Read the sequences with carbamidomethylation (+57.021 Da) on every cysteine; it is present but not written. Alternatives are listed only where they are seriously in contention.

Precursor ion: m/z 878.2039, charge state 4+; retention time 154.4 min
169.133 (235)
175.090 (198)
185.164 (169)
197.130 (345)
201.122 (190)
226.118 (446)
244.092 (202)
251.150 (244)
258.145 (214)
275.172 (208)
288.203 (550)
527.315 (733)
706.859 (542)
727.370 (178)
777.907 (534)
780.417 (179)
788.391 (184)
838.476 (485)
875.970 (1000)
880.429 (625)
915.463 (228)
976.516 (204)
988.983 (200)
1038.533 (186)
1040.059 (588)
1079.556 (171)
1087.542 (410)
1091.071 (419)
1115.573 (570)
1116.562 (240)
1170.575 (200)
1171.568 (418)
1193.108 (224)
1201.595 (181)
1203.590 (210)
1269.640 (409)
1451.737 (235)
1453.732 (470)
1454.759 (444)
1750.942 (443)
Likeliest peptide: KDLGICLDTANETGASLPVTALVDQFYKDVQK - 0.90
Modifications: only the fixed ones
Calculated monoisotopic mass: 3508.7760 Da
Bond coverage: 11 of 31
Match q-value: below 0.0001
Protein's organism: Ruegeria pomeroyi
Observed mass: 3508.786 Da
Order not shown by the fragments: K1-I5, C6-D8, T9-A10, E12-T13, G14-L17, P18-V19, T20-L22, D24-F26, Y27-V30, Q31-K32
What each peak is: internal PV-CO at 169.133 | internal PV at 197.130 | internal SL at 201.122 | b2-H2O at 226.118 | internal NE at 244.092 | y2-NH3 at 258.145 | y2 at 275.172 | b5 at 527.315 | y13++ at 777.907 | y6 at 780.417 | y15++ at 875.970 | b17++ at 880.429 | b8 at 915.463 | y8-NH3 at 1038.533 | y19++ at 1040.059 | b10 at 1087.542 | y9 at 1170.575 | b11 at 1201.595 | y22-NH3++ at 1203.590 | y10 at 1269.640 | y15 at 1750.942

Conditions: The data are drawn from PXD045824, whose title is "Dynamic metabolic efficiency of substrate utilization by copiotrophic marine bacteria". Species in the dataset: Alteromonas macleodii and Ruegeria pomeroyi DSS-3. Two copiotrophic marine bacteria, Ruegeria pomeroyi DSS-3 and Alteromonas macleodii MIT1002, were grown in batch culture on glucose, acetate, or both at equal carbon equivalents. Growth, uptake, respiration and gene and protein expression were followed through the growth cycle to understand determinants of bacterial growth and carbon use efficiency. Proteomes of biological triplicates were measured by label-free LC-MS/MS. Sample conditions: strain: DSS-3; material: cells; medium: glucose + acetate. Digestion enzyme: trypsin. The instrument in this experiment was Orbitrap Fusion.